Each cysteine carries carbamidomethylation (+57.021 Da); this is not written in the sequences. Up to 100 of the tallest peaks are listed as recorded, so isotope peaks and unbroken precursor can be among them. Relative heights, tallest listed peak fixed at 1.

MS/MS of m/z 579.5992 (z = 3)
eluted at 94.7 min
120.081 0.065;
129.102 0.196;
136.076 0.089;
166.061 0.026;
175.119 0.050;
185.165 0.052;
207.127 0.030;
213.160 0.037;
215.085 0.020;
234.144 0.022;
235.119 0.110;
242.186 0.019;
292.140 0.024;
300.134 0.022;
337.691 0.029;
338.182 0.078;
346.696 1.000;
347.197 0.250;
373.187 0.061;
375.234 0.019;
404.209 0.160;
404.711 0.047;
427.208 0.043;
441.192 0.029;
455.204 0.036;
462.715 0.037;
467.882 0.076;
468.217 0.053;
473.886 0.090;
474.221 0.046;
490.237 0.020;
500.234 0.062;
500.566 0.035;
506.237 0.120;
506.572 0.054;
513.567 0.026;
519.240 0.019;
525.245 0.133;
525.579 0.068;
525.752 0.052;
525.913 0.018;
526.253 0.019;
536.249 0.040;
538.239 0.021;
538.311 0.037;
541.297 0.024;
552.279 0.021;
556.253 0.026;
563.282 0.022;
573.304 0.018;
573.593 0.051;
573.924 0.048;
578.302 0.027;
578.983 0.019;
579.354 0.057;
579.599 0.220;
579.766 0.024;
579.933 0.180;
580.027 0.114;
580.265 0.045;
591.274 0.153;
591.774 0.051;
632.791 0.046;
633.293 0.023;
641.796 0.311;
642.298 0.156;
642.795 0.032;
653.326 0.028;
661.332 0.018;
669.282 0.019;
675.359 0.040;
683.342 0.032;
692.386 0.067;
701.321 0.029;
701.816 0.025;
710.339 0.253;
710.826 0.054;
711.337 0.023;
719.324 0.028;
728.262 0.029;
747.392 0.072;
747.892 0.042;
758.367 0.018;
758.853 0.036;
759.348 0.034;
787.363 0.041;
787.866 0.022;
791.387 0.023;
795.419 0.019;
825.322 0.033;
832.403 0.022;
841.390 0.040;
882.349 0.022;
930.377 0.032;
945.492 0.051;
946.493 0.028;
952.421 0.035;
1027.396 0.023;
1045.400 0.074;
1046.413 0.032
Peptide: YGPHTMAGDDPTRYR
Chance of being right: 99%
Modified residues: none
Formula: C74H109N23O24S
Calculated mass: 1735.7737 Da
Mass error: +1.2 ppm
Matched intensity: 66%
Bonds covered: 10 of 14
Taxon: Staphylococcus aureus
Precursor neutral mass: 1735.776 Da
Explained peaks:
136.076,imm. Y
175.119,y1
235.119,int(PH)
292.140,int(GPH)
300.134,b3-H2O
337.691,y5-H2O²⁺
338.182,y2
346.696,y5²⁺
347.197,y5²⁺ M+1
404.209,y6²⁺
404.711,y6²⁺ M+1
427.208,a4
441.192,int(HTMA)
455.204,b4
473.886,y12³⁺
474.221,y12³⁺ M+1
490.237,y8²⁺
506.237,y13³⁺
506.572,y13³⁺ M+1
525.245,y14³⁺
525.579,y14³⁺ M+1
525.913,y14³⁺ M+2
538.239,b5-H2O
556.253,b5
573.593,precursor-H2O³⁺
573.924,precursor-H2O³⁺ M+1
579.599,precursor³⁺
579.933,precursor³⁺ M+1
580.265,precursor³⁺ M+2
591.274,y10²⁺
591.774,y10²⁺ M+1
632.791,y11-H2O²⁺
633.293,y11-H2O²⁺ M+1
641.796,y11²⁺
642.298,y11²⁺ M+1
642.795,y11²⁺ M+2
669.282,b6-H2O
675.359,y5-NH3
692.386,y5
701.321,y12-H2O²⁺
758.853,y13²⁺
759.348,y13²⁺ M+1
787.363,y14²⁺
787.866,y14²⁺ M+1
930.377,b9
1027.396,b10-H2O
1045.400,b10

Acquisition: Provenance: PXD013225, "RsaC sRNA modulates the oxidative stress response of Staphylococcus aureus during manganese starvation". Source species: Staphylococcus aureus. Experimental condition: material: cytoplasmic proteins; method: label-free nanoLC-MS/MS. The peptides result from digestion with trypsin.